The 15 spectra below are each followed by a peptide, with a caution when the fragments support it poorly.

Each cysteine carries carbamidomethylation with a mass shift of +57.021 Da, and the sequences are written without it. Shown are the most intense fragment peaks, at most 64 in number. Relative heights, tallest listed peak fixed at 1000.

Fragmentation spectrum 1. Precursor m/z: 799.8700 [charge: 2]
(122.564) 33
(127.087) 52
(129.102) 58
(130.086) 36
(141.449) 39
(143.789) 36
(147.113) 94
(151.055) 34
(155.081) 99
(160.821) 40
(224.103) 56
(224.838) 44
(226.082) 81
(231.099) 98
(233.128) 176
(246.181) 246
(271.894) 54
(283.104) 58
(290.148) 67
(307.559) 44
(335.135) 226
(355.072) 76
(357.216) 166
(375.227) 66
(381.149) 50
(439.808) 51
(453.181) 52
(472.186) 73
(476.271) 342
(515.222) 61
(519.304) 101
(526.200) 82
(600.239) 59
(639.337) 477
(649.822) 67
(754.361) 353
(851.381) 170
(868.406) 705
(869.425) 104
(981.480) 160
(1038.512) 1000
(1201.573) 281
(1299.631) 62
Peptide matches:
#1 ENGPYGINN[+0.9840]YTEVK [0.98]
Mods: deamidation on N9 | Share of listed intensity explained: 75% | Backbone bonds with an ion: 11 of 13
Fragment ions: y1 = 147.11; y2 = 246.18; y3 = 375.23; y4 = 476.27; y5 = 639.34; y6 = 754.36; y7 = 868.41; y8 = 981.48; y9 = 1038.51; y10 = 1201.57; y11 2+ = 649.82; y1-H2O = 129.10; y1-NH3 = 130.09; y3-H2O = 357.22; y7-NH3 = 851.38; b2-H2O = 226.08; b3-H2O = 283.10; b6-H2O = 600.24; internal GP-CO = 127.09; internal GP = 155.08; internal TE = 231.10

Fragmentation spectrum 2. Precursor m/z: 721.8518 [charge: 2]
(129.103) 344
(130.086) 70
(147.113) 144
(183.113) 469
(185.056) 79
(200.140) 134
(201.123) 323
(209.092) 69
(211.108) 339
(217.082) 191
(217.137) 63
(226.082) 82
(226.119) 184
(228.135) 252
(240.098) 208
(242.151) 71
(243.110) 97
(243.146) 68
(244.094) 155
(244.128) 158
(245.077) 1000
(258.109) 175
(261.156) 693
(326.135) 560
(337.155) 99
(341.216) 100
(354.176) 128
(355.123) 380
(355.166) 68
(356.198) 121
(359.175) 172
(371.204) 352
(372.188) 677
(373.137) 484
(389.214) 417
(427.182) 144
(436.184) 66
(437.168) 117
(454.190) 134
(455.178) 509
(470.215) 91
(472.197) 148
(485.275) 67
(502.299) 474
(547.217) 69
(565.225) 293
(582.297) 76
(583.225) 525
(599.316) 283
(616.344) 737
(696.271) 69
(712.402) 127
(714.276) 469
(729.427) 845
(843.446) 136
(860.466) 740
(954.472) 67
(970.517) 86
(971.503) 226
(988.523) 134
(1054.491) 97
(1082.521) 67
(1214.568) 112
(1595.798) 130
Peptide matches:
#1 EVD[-18.0106]EQMLNIQNK [0.40]
#2 EVDE[-18.0106]QMLNIQNK [0.35]
#3 E[-18.0106]VDEQMLNIQNK [0.10]
Fragment ions for the first candidate: y1 = 147.11; y2 = 261.16; y3 = 389.21; y4 = 502.30; y5 = 616.34; y6 = 729.43; y7 = 860.47; y8 = 988.52; b3 = 326.14; b4 = 455.18; b6 = 714.28; b9 = 1054.49; y1-H2O = 129.10; y1-NH3 = 130.09; y2-H2O = 243.15; y2-NH3 = 244.13; y3-H2O = 371.20; y3-NH3 = 372.19; y4-NH3 = 485.28; y5-NH3 = 599.32; y6-NH3 = 712.40; y7-NH3 = 843.45; y8-NH3 = 971.50; b2-H2O = 211.11; b4-H2O = 437.17; b5-H2O = 565.23; b6-H2O = 696.27; a2 = 201.12; a4 = 427.18; internal LN-CO = 200.14; internal LN = 228.14; internal EQ-H2O = 240.10; internal IQ = 242.15; internal QN = 243.11; internal EQ = 258.11; internal LNI = 341.22; internal D[-18.0106]EQ = 355.12; internal MLN = 359.18; internal VD[-18.0106]EQ = 454.19

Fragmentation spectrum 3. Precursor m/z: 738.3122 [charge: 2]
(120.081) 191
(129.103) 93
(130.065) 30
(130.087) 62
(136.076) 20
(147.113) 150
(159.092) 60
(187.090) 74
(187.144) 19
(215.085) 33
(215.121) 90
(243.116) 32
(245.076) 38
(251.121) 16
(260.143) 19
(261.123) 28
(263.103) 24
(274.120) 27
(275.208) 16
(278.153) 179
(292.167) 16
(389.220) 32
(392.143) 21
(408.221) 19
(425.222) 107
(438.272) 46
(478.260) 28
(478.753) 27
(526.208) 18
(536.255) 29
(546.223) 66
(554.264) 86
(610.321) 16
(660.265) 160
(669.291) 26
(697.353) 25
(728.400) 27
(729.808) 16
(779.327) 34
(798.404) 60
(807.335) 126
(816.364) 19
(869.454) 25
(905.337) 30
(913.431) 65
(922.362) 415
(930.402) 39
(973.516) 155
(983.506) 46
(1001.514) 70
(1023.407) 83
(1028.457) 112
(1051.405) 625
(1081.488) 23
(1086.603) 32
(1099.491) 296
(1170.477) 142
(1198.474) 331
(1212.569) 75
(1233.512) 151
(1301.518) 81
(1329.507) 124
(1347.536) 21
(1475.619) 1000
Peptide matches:
#1 M[+15.9949]ISSE[-18.0106]NFDEFMK [0.25]
#2 M[+15.9949]IS[-18.0106]SENFDEFMK [0.10]
#3 M[+15.9949]ISS[-18.0106]ENFDEFMK [0.10]
Fragment ions for the first candidate: y1 = 147.11; y2 = 278.15; y3 = 425.22; y4 = 554.26; y5 = 669.29; y6 = 816.36; y7 = 930.40; b5 = 546.22; b6 = 660.27; b7 = 807.34; b8 = 922.36; b9 = 1051.41; b10 = 1198.47; b11 = 1329.51; y1-H2O = 129.10; y1-NH3 = 130.09; y2-H2O = 260.14; y4-H2O = 536.26; b2-H2O = 243.12; b8-NH3 = 905.34; a9 = 1023.41; a10 = 1170.48; a11 = 1301.52; precursor = 1475.62; internal DE = 245.08; internal FD = 263.10; internal FDE = 392.14; imm. F = 120.08

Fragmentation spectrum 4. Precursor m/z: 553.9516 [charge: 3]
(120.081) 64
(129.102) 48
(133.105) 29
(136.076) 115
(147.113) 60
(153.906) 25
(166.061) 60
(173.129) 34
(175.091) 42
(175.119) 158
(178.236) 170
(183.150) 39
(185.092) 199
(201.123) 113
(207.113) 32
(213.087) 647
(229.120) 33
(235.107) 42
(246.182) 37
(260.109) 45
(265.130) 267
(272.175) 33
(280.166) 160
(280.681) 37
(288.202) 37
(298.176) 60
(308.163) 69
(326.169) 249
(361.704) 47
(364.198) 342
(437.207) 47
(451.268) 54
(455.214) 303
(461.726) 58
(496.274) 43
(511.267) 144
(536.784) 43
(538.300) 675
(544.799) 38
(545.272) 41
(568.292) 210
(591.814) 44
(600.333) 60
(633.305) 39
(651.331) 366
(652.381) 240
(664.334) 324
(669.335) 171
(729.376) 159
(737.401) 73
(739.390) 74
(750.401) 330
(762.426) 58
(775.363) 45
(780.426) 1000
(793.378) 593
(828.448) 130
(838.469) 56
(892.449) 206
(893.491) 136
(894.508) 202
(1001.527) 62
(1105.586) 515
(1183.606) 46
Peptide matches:
#1 [+27.9949]-HVVFGTVVEGM[+15.9949]DVVK [0.90]
Mods: formylation on the N-terminus and oxidation on M11 | Share of listed intensity explained: 40% | Backbone bonds with an ion: 12 of 14
Fragment ions: y1 = 147.11; y2 = 246.18; y3 2+ = 173.13; y6 = 664.33; y7 = 793.38; y8 = 892.45; b1 = 166.06; b2 = 265.13; b3 = 364.20; b4 = 511.27; b5 = 568.29; b6 = 669.34; y1-H2O = 129.10; y6-CH4SO = 600.33; y7-CH4SO = 729.38; y7-H2O = 775.36; y8-CH4SO = 828.45; y14-NH3 2+ = 739.39; b6-H2O = 651.33; b6-H2O 2+ = 326.17; b7-H2O = 750.40; imm. F = 120.08

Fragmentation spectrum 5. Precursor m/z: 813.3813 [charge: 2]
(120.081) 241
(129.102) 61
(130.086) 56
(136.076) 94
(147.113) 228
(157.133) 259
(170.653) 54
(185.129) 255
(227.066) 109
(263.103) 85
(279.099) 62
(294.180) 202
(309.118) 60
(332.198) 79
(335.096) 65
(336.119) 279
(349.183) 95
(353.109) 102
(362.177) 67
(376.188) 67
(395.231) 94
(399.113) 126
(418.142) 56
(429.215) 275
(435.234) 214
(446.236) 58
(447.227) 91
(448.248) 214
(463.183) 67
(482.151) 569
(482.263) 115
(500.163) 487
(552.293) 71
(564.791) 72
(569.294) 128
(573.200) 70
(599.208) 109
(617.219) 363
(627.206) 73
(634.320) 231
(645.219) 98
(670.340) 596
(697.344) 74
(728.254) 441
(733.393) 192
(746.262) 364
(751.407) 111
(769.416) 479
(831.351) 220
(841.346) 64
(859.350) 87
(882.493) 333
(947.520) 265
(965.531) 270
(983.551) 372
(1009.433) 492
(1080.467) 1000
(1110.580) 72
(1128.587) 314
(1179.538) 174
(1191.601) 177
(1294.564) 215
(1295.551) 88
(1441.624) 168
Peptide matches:
#1 AIFDVANW[+31.9898]NDVSSR [0.85]
Mods: dioxidation on W8 | Share of listed intensity explained: 29% | Backbone bonds with an ion: 7 of 13
Fragment ions: y3 = 349.18; y4 = 448.25; y8 = 1009.43; y9 = 1080.47; y10 = 1179.54; y11 = 1294.56; y12 = 1441.62; b2 = 185.13; b3 = 332.20; b4 = 447.23; b4-H2O = 429.22; a2 = 157.13; internal IFD = 376.19; imm. F = 120.08

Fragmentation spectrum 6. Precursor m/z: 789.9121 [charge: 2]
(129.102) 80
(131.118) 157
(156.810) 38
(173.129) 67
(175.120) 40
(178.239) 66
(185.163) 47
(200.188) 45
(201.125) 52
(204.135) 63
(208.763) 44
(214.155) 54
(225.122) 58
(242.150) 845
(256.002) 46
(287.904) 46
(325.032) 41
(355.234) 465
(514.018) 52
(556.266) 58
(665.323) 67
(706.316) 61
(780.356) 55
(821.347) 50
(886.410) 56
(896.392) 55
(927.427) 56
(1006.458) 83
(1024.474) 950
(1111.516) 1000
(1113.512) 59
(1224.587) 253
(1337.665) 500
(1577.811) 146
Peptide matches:
#1 LQLLSPFDKW[+31.9898]DGK [0.75]
Fragment ions: y2 = 204.14; y5 = 665.32; y6 = 780.36; y7 = 927.43; y8 = 1024.47; y9 = 1111.52; y9 2+ = 556.27; y10 = 1224.59; y11 = 1337.67; b2 = 242.15; b3 = 355.23; y1-H2O = 129.10; y8-H2O = 1006.46; b2-NH3 = 225.12; a2 = 214.16; internal LS-CO = 173.13; internal LS = 201.13; internal PFDKW[+31.9898] = 706.32; internal PFDKW[+31.9898]D = 821.35

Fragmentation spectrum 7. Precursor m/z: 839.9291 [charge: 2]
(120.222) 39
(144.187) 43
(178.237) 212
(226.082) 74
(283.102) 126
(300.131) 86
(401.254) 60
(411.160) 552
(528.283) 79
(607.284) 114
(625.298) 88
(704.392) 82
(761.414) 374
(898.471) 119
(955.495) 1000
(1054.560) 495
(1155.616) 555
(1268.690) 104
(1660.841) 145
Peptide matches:
#1 AN[-17.0265]GGQLTVGHGETVTVR [0.70]
Fragment ions: y6 = 704.39; y7 = 761.41; y8 = 898.47; y9 = 955.50; y10 = 1054.56; y11 = 1155.62; y12 = 1268.69; b3 = 226.08; b4 = 283.10; b5 = 411.16; b7 = 625.30; b7-H2O = 607.28

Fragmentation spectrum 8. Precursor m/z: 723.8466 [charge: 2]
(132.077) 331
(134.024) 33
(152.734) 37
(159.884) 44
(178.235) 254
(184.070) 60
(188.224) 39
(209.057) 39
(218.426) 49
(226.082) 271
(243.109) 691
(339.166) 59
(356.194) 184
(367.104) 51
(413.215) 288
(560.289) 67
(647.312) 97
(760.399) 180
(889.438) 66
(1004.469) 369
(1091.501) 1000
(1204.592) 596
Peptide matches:
#1 NQLSN[+0.9840]EISFHEK [0.98]
Mods: deamidation on N5 | Share of listed intensity explained: 80% | Backbone bonds with an ion: 8 of 11
Fragment ions: y3 = 413.22; y4 = 560.29; y5 = 647.31; y6 = 760.40; y7 = 889.44; y8 = 1004.47; y9 = 1091.50; y10 = 1204.59; b2 = 243.11; b3 = 356.19; b2-NH3 = 226.08; b3-NH3 = 339.17

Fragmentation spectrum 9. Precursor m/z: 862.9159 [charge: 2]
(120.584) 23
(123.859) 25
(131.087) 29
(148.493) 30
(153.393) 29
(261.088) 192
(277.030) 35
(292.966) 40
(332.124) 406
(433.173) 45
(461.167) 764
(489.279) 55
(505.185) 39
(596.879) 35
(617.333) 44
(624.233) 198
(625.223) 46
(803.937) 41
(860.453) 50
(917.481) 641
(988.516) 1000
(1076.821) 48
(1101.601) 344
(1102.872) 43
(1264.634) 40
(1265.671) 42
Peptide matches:
#1 YN[-17.0265]AEYIAGGSVQNSLR [0.75]
Fragment ions: y4 = 489.28; y5 = 617.33; y8 = 860.45; y9 = 917.48; y10 = 988.52; y11 = 1101.60; b2 = 261.09; b3 = 332.12; b4 = 461.17; b5 = 624.23; a4 = 433.17

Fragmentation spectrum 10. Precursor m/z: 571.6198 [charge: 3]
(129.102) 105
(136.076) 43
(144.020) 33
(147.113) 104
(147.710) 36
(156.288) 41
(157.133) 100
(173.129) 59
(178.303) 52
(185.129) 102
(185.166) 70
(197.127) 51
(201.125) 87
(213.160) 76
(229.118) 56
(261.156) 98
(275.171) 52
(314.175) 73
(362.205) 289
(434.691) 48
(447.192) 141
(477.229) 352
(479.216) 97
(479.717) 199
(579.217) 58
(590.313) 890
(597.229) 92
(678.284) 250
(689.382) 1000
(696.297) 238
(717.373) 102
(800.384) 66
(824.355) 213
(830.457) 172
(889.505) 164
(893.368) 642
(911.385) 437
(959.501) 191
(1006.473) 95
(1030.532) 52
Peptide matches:
#1 N[+0.9840]NEHTVQSLVLDTNK [0.80]
#2 NN[+0.9840]EHTVQSLVLDTNK [0.15]
Fragment ions for the first candidate: y1 = 147.11; y2 = 261.16; y3 = 362.21; y4 = 477.23; y5 = 590.31; y6 = 689.38; y8 = 889.51; b5 = 597.23; b6 = 696.30; b7 = 824.36; b8 = 911.39; y1-H2O = 129.10; b5-H2O = 579.22; b6-H2O = 678.28; b8-H2O = 893.37; b8-H2O 2+ = 447.19; b9-H2O = 1006.47; internal TV-CO = 173.13; internal LV-CO = 185.17; internal TV = 201.13; internal LV = 213.16; internal LD = 229.12

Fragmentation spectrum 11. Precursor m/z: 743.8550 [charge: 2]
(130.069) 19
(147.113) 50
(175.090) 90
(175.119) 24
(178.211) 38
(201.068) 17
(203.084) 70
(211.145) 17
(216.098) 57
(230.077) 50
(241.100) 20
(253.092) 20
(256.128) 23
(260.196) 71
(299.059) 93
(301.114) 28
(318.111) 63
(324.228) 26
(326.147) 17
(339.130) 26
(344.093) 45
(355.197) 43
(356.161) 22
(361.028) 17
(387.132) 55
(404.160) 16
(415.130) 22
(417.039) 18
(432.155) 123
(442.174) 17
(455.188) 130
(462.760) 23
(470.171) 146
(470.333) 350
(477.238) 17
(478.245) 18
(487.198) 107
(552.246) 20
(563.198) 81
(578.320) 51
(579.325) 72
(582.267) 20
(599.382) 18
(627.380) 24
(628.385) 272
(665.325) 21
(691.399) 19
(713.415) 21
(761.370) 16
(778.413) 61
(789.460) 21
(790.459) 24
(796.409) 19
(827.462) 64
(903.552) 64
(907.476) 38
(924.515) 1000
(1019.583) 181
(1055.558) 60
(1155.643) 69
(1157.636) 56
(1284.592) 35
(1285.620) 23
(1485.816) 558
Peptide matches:
#1 MAN[+0.9840]NMPNNEPILK [0.95]
Mods: deamidation on N3 | Share of listed intensity explained: 49% | Backbone bonds with an ion: 10 of 12
Fragment ions: y1 = 147.11; y2 = 260.20; y4 = 470.33; y5 = 599.38; y6 = 713.42; y7 = 827.46; y8 = 924.52; y8 2+ = 462.76; y9 = 1055.56; b2 = 203.08; b3 = 318.11; b4 = 432.16; b5 = 563.20; b4-NH3 = 415.13; a2 = 175.09; a4 = 404.16; internal PI = 211.15; internal N[+0.9840]N = 230.08; internal AN[+0.9840]N = 301.11; internal PIL = 324.23; internal PNN = 326.15; internal PNNE = 455.19; internal PNNEPI = 665.33

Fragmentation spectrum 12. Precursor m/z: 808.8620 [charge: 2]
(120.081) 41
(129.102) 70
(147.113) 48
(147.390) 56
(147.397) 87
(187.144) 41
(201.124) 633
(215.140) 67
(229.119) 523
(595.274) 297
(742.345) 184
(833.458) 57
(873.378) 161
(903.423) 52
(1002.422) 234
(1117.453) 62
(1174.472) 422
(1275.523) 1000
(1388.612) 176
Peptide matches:
#1 DIITGDEMFSDT[-18.0106]YK [0.35]
#2 DIITGDEMFSD[-18.0106]TYK [0.30]
#3 DIITGDEMFS[-18.0106]DTYK [0.20]
Fragment ions for the first candidate: y1 = 147.11; y5 = 595.27; y6 = 742.35; y7 = 873.38; y8 = 1002.42; y9 = 1117.45; y10 = 1174.47; y11 = 1275.52; y12 = 1388.61; b2 = 229.12; y1-H2O = 129.10; a2 = 201.12; internal IT-CO = 187.14; internal IT = 215.14; imm. F = 120.08

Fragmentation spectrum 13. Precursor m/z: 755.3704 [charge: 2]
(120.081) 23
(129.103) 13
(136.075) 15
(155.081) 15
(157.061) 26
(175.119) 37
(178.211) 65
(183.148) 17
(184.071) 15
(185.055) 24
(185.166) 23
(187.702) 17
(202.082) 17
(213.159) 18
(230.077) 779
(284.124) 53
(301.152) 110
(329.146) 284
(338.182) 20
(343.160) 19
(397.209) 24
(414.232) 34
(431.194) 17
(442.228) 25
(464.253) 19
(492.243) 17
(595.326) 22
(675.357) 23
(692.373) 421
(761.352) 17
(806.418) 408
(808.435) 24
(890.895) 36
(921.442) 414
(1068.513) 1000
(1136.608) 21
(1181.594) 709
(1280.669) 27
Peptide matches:
#1 N[+0.9840]NVLFDNPGTVYR [0.50]
#2 NN[+0.9840]VLFDNPGTVYR [0.50]
Fragment ions for the first candidate: y1 = 175.12; y2 = 338.18; y5 = 595.33; y6 = 692.37; y7 = 806.42; y8 = 921.44; y9 = 1068.51; y10 = 1181.59; y11 = 1280.67; b2 = 230.08; b3 = 329.15; b4 = 442.23; a2 = 202.08; a3 = 301.15; a4 = 414.23; internal PG = 155.08; internal VL-CO = 185.17; internal VL = 213.16; imm. F = 120.08; imm. Y = 136.08

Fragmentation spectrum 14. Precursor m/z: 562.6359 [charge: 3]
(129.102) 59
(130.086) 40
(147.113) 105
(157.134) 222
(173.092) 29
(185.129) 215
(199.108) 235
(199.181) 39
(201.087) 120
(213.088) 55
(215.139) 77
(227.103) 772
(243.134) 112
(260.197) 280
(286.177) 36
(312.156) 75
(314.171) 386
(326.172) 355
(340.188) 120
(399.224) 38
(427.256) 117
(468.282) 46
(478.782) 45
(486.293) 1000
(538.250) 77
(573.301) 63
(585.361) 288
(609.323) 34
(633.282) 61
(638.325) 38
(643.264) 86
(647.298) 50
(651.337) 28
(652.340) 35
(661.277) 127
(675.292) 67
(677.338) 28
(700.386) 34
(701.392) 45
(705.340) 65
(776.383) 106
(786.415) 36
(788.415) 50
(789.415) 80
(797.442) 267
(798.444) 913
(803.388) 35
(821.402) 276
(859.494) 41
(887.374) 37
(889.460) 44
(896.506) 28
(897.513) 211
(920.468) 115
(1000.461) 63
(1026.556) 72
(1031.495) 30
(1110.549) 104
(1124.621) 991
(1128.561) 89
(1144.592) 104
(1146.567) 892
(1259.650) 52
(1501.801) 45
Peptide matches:
#1 LAELIPEVPDVPELK with an aluminium ion in place of three protons (+23.958 Da) (unlocalised) [0.90]
Fragment ions: y1 = 147.11; y2 = 260.20; y4 = 486.29; y5 = 585.36; y6 = 700.39; y7 = 797.44; y7 2+ = 399.22; y8 = 896.51; y10 = 1146.57; y11 = 1259.65; b2 = 185.13; b3 = 314.17; b4 = 427.26; b8 = 889.46; y1-H2O = 129.10; y1-NH3 = 130.09; y4-H2O = 468.28; y9-H2O = 1031.50; y10-H2O = 1128.56; a2 = 157.13; a3 = 286.18; internal AE-CO = 173.09; internal PE-CO = 199.11; internal AE = 201.09; internal PD = 213.09; internal EL-CO = 215.14; internal PE = 227.10; internal EL = 243.13; internal VPD = 312.16; internal VPE = 326.17; internal PEL = 340.19; internal PDVPE = 538.25; internal PDVPEL = 651.34; internal PE[+23.9581]VPDV = 661.28

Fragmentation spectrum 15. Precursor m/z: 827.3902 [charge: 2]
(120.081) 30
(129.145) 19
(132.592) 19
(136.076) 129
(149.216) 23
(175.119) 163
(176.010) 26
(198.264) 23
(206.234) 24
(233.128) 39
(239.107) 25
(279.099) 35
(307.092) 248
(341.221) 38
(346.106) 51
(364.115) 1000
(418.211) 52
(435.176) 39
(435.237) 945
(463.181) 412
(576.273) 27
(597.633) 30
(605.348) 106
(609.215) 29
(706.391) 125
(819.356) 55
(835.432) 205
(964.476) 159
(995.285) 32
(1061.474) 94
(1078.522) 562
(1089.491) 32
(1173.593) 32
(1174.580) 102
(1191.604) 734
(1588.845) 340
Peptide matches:
#1 [+27.9949]-DYGVLNEETGIPYR [0.85]
Mods: formylation on the N-terminus | Share of listed intensity explained: 85% | Backbone bonds with an ion: 10 of 13
Fragment ions: y1 = 175.12; y3 = 435.24; y5 = 605.35; y6 = 706.39; y7 = 835.43; y8 = 964.48; y9 = 1078.52; y10 = 1191.60; b2 = 307.09; b3 = 364.12; b4 = 463.18; b5 = 576.27; b7 = 819.36; y10-H2O = 1173.59; y10-NH3 = 1174.58; b3-H2O = 346.11; a2 = 279.10; imm. Y = 136.08

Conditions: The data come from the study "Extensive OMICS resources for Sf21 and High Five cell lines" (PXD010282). Organisms in this study: Spodoptera frugiperda and Trichoplusia ni. The protease here was trypsin. Fragments with a clear isotope pattern were recalculated as singly charged ions.